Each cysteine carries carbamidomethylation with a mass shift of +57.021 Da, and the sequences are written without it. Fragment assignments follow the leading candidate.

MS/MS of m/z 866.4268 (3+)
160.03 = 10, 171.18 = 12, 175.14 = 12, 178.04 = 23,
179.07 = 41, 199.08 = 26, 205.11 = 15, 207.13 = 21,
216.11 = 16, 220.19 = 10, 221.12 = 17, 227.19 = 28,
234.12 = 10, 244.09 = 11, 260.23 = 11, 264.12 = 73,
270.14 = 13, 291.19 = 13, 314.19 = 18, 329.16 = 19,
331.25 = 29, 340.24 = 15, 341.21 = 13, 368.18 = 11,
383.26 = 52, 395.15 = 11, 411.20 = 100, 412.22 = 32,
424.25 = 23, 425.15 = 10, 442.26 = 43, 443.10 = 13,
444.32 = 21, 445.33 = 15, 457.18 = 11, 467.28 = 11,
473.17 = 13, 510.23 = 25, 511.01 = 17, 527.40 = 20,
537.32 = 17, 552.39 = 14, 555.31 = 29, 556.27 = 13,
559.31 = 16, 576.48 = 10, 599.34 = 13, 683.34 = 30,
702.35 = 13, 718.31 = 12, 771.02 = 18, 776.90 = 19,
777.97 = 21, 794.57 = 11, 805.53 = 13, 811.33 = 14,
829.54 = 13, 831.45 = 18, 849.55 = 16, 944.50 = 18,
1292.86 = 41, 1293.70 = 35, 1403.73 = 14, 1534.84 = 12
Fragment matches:
| m/z | ion |
|---|---|
| 179.07 | a1 |
| 207.13 | b1 |
| 260.23 | y2 |
| 264.12 | b2 |
| 314.19 | y3-NH3 |
| 331.25 | y3 |
| 383.26 | a3 |
| 411.20 | b3 |
| 412.22 | b3 M+1 |
| 444.32 | y4 |
| 510.23 | b4 |
| 805.53 | y7 |
| 831.45 | y14(2+) or b7-H2O |
| 849.55 | b7 |
Candidates, best first:
  (carb)-YGFVLPESQIQPTCEETMLAIK [90%]
Share of listed intensity explained: 36%; Neutral mass: 2596.259 Da; Stretches of unproven order: L5-E7, S8-E15, E16-M18, I21-K22

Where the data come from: The digest was prepared with trypsin. Method used for fragmentation: HCD. Fragment masses are of low resolution, good to about 0.5 m/z.